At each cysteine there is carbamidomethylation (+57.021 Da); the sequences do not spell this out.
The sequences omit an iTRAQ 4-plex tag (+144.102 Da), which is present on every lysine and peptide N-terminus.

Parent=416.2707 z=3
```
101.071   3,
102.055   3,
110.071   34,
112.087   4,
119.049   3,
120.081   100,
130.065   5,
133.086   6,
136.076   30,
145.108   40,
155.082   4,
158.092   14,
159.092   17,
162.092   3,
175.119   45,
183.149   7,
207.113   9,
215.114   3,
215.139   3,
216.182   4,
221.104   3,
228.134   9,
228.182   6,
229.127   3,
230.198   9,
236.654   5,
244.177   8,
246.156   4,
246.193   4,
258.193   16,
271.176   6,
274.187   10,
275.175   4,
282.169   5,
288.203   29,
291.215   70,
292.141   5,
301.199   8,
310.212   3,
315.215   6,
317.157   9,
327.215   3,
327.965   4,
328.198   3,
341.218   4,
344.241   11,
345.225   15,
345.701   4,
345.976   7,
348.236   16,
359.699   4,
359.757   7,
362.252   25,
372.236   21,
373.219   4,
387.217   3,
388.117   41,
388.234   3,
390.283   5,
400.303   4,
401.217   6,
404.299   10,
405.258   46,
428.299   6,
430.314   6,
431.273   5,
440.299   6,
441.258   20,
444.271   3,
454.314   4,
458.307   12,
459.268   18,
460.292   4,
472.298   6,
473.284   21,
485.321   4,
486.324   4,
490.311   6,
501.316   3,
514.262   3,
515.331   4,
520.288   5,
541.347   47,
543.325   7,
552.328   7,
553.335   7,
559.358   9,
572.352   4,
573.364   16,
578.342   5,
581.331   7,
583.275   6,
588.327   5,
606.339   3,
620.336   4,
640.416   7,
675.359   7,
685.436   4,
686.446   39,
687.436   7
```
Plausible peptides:
- LSITVVQAK, almost certain
Chemical formula: C51[13C]6H103N13[15N]2O15
Monoisotopic mass: 1245.7900 Da
Mass error: +0.2 ppm
Intensity explained: 29%
Backbone bonds with an ion: 7 of 8
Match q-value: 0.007
Protein's organism: Mus musculus
Neutral mass: 1245.790 Da
Order not shown by the fragments: none
Fragment annotation:
291.215: y1
541.347: b4-18
145.108: whole tag
362.252: y2
473.284: y3-17
258.193: b1
345.225: b2
458.307: b3
344.241: y2-18
274.187: y1-17
230.198: a1
559.358: b4
640.416: b5-18
430.314: a3
440.299: b3-18
472.298: y3-18
490.311: y3
572.352: y4-17
327.215: b2-18
101.071: immonium Q

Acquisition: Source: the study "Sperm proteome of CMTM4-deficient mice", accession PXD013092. The sample was sourced from Mus musculus. Conditions of this sample: material: sperm; itraq mix: Cmtm4 knockout and wild type. Proteins were proteolysed with trypsin. Acquired on Q Exactive.